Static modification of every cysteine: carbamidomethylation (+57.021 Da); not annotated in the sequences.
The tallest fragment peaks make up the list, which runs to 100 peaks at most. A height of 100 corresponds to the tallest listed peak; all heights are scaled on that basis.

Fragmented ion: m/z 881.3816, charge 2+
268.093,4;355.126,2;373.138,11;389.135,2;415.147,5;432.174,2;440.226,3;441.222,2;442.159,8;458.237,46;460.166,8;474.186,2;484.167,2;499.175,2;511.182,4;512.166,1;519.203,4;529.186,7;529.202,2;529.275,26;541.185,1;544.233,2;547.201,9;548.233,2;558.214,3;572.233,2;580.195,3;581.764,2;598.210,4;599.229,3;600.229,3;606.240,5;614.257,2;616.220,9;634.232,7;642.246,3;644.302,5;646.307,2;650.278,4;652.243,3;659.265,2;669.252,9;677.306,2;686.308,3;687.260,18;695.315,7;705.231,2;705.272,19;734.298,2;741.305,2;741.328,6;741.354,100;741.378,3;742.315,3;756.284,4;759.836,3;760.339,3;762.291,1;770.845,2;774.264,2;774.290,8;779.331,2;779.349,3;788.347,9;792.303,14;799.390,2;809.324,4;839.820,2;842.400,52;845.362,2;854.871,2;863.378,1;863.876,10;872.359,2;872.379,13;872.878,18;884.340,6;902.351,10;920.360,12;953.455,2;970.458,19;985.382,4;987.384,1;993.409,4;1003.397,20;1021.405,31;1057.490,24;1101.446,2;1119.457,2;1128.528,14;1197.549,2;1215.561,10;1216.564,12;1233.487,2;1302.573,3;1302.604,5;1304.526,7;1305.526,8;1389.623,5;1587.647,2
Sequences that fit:
#1 DAGESSSSTQAPDAPEGR | 99%
PTMs: none
Formula: C68H108N22O33
Calculated mass: 1760.7449 Da
Bonds covered: 11 of 17
Order not shown by the fragments: D1-A2, S8-A11, P15-G17
Peak identities: 355.126: b4-H2O; 373.138: b4; 432.174: a5; 440.226: y4-H2O; 442.159: b5-H2O; 458.237: y4; 460.166: b5; 519.203: a6; 529.186: b6-H2O; 529.275: y5; 547.201: b6; 606.240: a7; 616.220: b7-H2O; 634.232: b7; 644.302: y6; 686.308: y14-H2O++; 695.315: y14++; 741.354: y7; 759.836: y15++; 760.339: y15++ 13C; 779.349: y16-H2O++; 788.347: y16++; 872.379: p-H2O++; 872.878: p-H2O++ 13C; 993.409: a11; 1003.397: b11-H2O; 1021.405: b11; 1101.446: b12-NH3; 1128.528: y11; 1197.549: y12-H2O; 1215.561: y12; 1216.564: y12 13C; 1233.487: b13; 1302.604: y13; 1304.526: b14; 1305.526: b14 13C; 1389.623: y14; 1587.647: b17

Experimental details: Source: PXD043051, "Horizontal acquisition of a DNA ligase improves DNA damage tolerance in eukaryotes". Sampled organism(s): Adineta vaga. Sample details: material: whole animal soluble protein extract. The digesting enzyme was trypsin. For these measurements the instrument was timsTOF Pro.